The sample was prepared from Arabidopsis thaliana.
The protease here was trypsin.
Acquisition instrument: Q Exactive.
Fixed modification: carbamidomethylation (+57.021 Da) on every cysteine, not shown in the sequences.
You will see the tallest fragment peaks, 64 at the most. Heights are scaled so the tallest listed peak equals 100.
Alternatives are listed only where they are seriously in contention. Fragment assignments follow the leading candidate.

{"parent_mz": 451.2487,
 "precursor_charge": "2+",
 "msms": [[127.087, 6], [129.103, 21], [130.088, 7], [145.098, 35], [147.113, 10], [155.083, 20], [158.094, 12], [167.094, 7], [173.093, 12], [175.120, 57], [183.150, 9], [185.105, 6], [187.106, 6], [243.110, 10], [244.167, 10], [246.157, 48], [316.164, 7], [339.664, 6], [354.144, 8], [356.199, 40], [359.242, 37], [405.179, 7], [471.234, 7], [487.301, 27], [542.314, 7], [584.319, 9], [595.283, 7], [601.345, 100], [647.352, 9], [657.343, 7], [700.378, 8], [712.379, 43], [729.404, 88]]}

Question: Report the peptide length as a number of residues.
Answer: Length: 8 residues.

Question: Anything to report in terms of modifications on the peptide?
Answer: Negative.

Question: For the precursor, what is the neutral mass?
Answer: (m/z − 1.00728) × 2 = 900.483 Da.

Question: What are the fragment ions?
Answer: 175.12 -> y1; 246.16 -> y2; 359.24 -> y3; 487.30 -> y4; 601.35 -> y5; 729.40 -> y6; 173.09 -> b2; 158.09 -> y1-NH3; 584.32 -> y5-NH3; 712.38 -> y6-NH3; 155.08 -> b2-H2O; 145.10 -> a2; 243.11 -> int QN

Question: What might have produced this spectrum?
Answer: ATQNQLAR
Confidence in the match: very high, 99%